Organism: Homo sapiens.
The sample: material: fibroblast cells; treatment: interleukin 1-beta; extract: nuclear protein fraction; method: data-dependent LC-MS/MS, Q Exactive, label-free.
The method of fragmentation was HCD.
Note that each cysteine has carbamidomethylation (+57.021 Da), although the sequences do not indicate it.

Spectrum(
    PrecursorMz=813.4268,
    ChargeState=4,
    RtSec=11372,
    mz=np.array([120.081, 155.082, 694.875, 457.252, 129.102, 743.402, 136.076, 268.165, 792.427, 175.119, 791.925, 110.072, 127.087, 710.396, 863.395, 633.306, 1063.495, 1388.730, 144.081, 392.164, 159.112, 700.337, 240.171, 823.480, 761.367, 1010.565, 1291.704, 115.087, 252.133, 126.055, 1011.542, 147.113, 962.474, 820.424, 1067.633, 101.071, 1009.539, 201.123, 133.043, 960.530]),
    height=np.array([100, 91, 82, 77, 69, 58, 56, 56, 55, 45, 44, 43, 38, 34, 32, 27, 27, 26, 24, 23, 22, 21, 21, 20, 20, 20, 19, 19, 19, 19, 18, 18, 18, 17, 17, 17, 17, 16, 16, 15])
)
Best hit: PFM(+15.99)LQQSTNPAPGILGPPPPSFHLGGPAVGPR
Conf.: highly likely
Modifications: oxidation on M3
Chemical formula: C149H228N40O40S
Theoretical neutral mass: 3249.6757 Da
Mass error: +0.7 ppm
Explained intensity: 64%
Source protein: Matrin-3 (MATR3, P43243)
Protein's organism: Homo sapiens
Residues the ladder does not order: P1-M3, L4-Q5, S7-N9, P10-A11, P12-G16, P20-F22, G25-P31
Ion assignments:
m/z 120.081: imm F
m/z 155.082: int PG
m/z 694.875: y(14)^2
m/z 743.402: y(15)^2
m/z 268.165: int PGI
m/z 792.427: y(16)^2 iso1
m/z 175.119: y(1)
m/z 791.925: y(16)^2
m/z 110.072: imm H
m/z 127.087: int PG-CO
m/z 710.396: y(8)
m/z 633.306: b(5)
m/z 1063.495: b(9)
m/z 1388.730: y(14)
m/z 392.164: b(3)
m/z 823.480: y(9)
m/z 761.367: b(6)
m/z 1010.565: y(21)^2
m/z 1291.704: y(13)
m/z 252.133: int GPP
m/z 101.071: imm Q
m/z 960.530: y(10)